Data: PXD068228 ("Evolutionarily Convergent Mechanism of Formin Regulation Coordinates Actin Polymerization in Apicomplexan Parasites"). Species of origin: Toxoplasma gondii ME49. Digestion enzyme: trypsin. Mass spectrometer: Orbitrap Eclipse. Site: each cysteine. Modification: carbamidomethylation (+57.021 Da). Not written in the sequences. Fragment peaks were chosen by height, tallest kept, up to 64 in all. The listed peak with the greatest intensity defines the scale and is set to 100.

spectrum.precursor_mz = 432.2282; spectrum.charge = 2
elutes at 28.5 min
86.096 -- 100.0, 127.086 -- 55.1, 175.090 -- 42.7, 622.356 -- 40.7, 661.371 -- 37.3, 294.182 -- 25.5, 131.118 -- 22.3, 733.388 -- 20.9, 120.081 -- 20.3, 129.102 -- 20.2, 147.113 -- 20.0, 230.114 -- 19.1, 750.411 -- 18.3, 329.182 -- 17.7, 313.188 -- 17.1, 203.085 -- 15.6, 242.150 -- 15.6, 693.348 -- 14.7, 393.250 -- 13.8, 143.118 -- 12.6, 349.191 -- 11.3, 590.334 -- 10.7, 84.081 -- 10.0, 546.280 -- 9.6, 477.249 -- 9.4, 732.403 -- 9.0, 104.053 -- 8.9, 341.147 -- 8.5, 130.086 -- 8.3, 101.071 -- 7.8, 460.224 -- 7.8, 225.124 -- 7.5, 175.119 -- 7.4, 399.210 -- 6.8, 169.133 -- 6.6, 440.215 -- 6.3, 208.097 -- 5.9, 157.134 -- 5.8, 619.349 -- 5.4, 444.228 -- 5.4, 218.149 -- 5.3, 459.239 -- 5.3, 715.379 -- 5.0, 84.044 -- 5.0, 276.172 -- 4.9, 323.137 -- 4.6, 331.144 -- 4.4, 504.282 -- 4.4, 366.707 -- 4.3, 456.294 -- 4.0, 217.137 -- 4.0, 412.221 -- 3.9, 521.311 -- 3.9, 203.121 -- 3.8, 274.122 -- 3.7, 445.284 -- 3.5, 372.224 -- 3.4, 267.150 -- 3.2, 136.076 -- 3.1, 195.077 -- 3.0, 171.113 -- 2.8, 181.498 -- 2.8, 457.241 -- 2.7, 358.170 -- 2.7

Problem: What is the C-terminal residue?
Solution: Lysine, symbol K.

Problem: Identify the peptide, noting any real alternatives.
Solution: {"AMAIQMAK": "99%"}

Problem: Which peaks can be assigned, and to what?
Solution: 86.096 L/I immonium, 175.090 a2, 661.371 y6, 129.102 y1-H2O, 147.113 y1, 313.188 AIQ internal, 203.085 b2, 349.191 y3, 590.334 y5, 84.081 K-NH3 immonium, 477.249 y4, 104.053 M immonium, 130.086 y1-NH3, 101.071 Q immonium, 460.224 y4-NH3, 444.228 MAIQ internal, 218.149 y2, 459.239 y4-H2O, 84.044 Q-NH3 immonium, 331.144 QMA internal, 274.122 b3

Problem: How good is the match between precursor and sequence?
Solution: +1.6 ppm, based on a calculated m/z of 432.2275.

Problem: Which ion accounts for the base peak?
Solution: The signal at m/z 86.096 corresponds to L/I immonium, namely the immonium ion of leucine or isoleucine.